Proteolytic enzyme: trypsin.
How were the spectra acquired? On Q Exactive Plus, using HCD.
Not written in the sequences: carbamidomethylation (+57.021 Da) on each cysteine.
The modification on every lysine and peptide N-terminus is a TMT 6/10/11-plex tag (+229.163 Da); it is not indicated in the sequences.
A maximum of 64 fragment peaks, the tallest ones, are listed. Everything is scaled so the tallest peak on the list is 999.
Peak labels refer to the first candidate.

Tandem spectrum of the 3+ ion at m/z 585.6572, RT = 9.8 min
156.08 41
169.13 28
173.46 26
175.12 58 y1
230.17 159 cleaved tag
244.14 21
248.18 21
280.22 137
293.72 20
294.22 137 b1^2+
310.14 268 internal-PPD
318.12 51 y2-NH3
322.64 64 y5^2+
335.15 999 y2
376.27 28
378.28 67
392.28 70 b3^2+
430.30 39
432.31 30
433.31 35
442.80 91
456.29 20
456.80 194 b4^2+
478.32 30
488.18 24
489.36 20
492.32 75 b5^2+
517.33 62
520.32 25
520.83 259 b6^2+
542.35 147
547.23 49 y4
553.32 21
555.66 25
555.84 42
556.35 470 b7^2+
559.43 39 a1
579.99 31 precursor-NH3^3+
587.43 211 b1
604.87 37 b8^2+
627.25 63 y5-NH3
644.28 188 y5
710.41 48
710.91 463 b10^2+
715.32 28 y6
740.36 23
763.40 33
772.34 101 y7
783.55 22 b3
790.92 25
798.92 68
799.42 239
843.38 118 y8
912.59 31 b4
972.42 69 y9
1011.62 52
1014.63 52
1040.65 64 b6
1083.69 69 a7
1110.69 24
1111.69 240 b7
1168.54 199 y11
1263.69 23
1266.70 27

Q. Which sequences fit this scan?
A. KPVEAGAPPDCR
Confidence in the match: 0.99

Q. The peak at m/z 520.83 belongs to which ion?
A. m/z 520.83 = b6^2+; the first 6 residues (KPVEAG), charge 2+.

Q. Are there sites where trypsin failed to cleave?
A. Zero.

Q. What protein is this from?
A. Actin-related protein 4 (CTHT_0055020, G0SBW4, Chaetomium thermophilum), residues 255 to 266.